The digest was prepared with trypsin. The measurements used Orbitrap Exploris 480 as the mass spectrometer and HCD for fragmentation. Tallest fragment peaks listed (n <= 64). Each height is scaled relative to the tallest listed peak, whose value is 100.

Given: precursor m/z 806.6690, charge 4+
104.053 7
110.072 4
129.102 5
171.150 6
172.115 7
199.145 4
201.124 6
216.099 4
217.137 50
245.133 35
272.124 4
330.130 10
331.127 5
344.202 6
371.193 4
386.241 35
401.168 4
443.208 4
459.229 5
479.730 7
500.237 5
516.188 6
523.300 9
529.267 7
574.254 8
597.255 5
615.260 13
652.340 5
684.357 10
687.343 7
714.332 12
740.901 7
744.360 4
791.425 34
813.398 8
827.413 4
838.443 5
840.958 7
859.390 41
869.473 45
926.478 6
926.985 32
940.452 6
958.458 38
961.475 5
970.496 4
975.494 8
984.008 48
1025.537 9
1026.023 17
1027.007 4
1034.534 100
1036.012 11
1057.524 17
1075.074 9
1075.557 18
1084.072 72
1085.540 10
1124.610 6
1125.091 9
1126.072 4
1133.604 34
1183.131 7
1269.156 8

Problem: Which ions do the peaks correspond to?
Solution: 386.241 [y4] | 523.300 [y5 +H] | 652.340 [y6 +E] | 838.443 [y8 +SV] | 684.357 [y12++] | 740.901 [y13++ +I] | 791.425 [y14++ +T] | 840.958 [y15++ +V] | 869.473 [y16++ +G] | 926.985 [y17++ +D] | 984.008 [y18++ +N] | 1034.534 [y19++ +T] | 1084.072 [y20++ +V] | 1133.604 [y21++ +V] | 1183.131 [y22++ +V] | 1269.156 [y24++ +GD] | 245.133 [b2 +ML] | 344.202 [b3 +V] | 459.229 [b4 +D] | 574.254 [b5 +D] | 687.343 [b6 +L] | 744.360 [b7 +G] | 859.390 [b8 +D] | 958.458 [b9 +V] | 1057.524 [b10 +V] | 129.102 [y1-H2O] | 201.124 [y2-NH3] | 975.494 [y18-NH3++] | 1026.023 [y19-NH3++] | 1075.557 [y20-NH3++] | 1125.091 [y21-NH3++] | 940.452 [b9-H2O] | 217.137 [a2] | 171.150 [internal-VV-CO] | 199.145 [internal-VV] | 216.099 [internal-TN] | 272.124 [internal-GDV] | 330.130 [internal-VDD] | 331.127 [internal-TND] | 371.193 [internal-GDVV] | 401.168 [internal-DDLG] | 104.053 [imm(M)] | 110.072 [imm(H)]

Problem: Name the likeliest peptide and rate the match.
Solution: MLVDDLGDVVVTNDGVTILREMSVEHPAAK (99%)

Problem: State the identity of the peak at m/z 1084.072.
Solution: m/z 1084.072 is identified as y20++, representing the last 20 residues (VTNDGVTILREMSVEHPAAK), charge 2+.